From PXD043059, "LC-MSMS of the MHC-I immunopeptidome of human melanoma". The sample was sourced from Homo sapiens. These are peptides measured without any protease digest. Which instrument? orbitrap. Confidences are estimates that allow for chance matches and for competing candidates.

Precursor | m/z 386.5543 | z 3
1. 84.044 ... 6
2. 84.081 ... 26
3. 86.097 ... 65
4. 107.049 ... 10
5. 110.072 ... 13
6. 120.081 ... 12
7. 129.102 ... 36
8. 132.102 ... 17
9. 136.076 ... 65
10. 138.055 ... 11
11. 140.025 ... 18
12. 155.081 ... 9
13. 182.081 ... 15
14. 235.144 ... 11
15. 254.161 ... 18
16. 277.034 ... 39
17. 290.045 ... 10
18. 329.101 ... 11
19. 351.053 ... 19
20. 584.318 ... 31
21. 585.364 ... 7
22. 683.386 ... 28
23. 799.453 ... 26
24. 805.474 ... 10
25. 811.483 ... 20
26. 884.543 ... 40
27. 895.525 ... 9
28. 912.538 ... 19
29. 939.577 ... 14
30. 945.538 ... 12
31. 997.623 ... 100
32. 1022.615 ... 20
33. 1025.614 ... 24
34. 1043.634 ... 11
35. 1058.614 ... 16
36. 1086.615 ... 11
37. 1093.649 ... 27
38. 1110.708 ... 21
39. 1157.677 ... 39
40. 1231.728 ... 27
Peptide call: AM(+15.99)KKVFRVY
Estimated probability: 99%
Elemental formula: C54H88N14O12S
Monoisotopic mass: 1156.6427 Da
Error: -1.4 ppm
Organism: Homo sapiens
Observed mass: 1156.641 Da
Order not shown by the fragments: F6-V8
Peaks accounted for:
* 182.08 = y1
* 584.32 = y4
* 683.39 = y5
* 811.48 = y6
* 939.58 = y7
* 1086.62 = y8
* 1022.62 = y8-CH4SO
* 155.08 = b2-CH4SO
* 84.08 = imm K-NH3
* 120.08 = imm F
* 136.08 = imm Y